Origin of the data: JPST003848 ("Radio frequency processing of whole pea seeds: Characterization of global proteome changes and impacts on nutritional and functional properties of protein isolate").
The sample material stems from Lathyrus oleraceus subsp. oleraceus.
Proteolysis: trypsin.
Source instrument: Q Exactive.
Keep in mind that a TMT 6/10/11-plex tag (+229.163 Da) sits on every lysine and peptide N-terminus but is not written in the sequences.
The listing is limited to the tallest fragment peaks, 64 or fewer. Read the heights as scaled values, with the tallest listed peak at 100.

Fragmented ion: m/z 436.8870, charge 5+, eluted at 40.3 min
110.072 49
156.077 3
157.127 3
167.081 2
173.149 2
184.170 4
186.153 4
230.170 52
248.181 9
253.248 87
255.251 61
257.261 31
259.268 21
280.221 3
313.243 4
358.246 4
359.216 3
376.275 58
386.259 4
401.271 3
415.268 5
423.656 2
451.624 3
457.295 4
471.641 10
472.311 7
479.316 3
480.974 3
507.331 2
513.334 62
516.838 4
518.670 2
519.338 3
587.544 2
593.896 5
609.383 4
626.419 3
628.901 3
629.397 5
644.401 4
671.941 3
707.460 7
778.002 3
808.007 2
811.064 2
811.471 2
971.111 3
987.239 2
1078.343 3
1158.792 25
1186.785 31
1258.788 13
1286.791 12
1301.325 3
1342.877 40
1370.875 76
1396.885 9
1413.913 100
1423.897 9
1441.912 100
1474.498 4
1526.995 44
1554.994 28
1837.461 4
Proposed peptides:
* KQNKPSALLHK	99%
Modified residues: only the fixed ones
Theoretical neutral mass: 2179.3976 Da
Precursor mass error: +0.5 ppm
Explained intensity: 66%
Bond coverage: 8 of 10
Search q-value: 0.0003
Protein match: 60S ribosomal protein L28-2 (KIW84_058102, A0A9D5ANL3)
Residues: 109-119
Taxon: Pisum sativum
Identified fragments:
* 110.072 = immonium H
* 230.170 = whole tag
* 358.246 = b2^2
* 376.275 = y1
* 415.268 = b3^2
* 472.311 = internal NK
* 513.334 = y2
* 593.896 = b4^2
* 626.419 = y3
* 778.002 = b8^2
* 1158.792 = a4
* 1186.785 = b4
* 1342.877 = a6
* 1370.875 = b6
* 1413.913 = a7
* 1423.897 = b7-H2O
* 1441.912 = b7
* 1526.995 = a8
* 1554.994 = b8